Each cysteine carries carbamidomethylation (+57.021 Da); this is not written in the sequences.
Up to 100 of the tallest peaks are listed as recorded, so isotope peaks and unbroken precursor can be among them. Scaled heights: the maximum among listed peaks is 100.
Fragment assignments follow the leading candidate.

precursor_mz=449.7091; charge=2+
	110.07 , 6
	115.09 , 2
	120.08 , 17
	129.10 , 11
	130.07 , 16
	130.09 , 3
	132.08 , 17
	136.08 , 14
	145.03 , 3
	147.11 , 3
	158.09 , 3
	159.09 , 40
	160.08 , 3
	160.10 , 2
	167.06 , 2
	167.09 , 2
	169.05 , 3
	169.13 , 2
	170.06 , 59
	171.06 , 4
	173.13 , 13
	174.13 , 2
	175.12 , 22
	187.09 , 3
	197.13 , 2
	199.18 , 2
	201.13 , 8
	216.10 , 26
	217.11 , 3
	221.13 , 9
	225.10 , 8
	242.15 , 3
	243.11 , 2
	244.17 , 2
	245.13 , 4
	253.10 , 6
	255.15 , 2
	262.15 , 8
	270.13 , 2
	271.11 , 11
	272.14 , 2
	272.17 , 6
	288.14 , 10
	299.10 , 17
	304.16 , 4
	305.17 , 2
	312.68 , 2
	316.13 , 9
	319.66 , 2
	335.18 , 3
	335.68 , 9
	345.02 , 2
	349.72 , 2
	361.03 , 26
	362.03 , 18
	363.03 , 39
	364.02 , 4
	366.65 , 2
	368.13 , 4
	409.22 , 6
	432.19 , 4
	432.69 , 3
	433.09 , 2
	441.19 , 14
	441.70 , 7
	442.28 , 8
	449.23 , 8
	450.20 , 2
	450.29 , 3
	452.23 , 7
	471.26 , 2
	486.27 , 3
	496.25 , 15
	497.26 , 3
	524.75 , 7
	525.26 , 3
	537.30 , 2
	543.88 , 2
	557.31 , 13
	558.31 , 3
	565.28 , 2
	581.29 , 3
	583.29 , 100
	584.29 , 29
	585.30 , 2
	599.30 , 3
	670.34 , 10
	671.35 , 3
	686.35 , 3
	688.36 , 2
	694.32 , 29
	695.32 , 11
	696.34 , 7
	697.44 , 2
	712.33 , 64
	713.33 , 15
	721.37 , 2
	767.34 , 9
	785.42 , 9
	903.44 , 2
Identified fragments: y5 = 583.29; y6 = 712.33; imm(W) = 159.09; y5+i = 584.29; y6-18 = 694.32; y1 = 175.12; imm(F) = 120.08; y4 = 496.25; y6+i = 713.33; parent-17(2+) = 441.19; y6-18+i = 695.32; a2 = 288.14; b2 = 316.13; y2 = 262.15; parent-17(2+)+i = 441.70; y3 = 409.22; y2-17 = 245.13; y4+i = 497.26; y1-17 = 158.09; y5-18 = 565.28; imm(W)+i = 160.10; y5+2i = 585.30
Match: WESSFSR (confidence 0.99)
Molecular formula: C40H55N11O13 | Matched intensity: 44% | Protein match: NADH dehydrogenase [ubiquinone] 1 beta subcomplex subunit 11, mitochondrial (NDUFB11, Q9NX14) | Residues: 29-35 | Precursor neutral mass: 897.404 Da | Order taken from the database: none

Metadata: Organism: Homo sapiens. Proteins were digested with trypsin. Ions fragmented via HCD.